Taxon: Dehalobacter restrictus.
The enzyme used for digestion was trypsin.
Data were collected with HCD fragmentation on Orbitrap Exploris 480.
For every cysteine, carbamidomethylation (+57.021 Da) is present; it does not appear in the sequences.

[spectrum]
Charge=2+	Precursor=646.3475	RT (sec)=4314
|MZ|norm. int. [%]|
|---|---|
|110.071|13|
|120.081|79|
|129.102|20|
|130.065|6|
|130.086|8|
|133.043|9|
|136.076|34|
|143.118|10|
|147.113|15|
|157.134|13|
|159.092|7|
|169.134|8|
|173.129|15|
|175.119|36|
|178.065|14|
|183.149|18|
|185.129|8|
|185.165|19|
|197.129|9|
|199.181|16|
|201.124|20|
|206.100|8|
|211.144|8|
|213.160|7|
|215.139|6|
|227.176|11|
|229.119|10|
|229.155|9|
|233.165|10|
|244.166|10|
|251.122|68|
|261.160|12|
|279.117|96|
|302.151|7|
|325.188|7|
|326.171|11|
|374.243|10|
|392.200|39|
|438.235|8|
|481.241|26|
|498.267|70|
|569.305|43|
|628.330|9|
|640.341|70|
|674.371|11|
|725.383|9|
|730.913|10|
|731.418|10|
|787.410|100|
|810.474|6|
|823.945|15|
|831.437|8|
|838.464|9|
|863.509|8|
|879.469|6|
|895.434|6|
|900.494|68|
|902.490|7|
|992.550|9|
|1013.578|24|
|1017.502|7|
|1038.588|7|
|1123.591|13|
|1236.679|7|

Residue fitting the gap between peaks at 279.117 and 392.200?
The match is leucine or isoleucine (L/I): gap 113.083, residue mass 113.084.

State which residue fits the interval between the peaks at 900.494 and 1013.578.
Measured gap 113.084 versus residue mass 113.084: a match to leucine or isoleucine (L/I).

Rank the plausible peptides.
{"MFILFAAPPER": "almost certain, 99%"}

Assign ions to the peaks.
120.081 → imm. F
175.119 → y1
199.181 → int(IL-CO)
227.176 → int(IL)
233.165 → int(FI-CO)
251.122 → a2
261.160 → int(FI)
279.117 → b2
374.243 → int(FIL)
392.200 → b3
481.241 → y4-NH3
498.267 → y4
569.305 → y5
640.341 → y6
787.410 → y7
900.494 → y8
1013.578 → y9

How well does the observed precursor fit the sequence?
Error +0.8 ppm vs. calculated m/z 646.3470.

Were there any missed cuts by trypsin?
No.

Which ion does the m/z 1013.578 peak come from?
Assignment for m/z 1013.578: y9, i.e. the last 9 residues (ILFAAPPER), charge 1+.

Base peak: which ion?
The peak at m/z 787.410 is assigned to y7, which represents the last 7 residues (FAAPPER), charge 1+.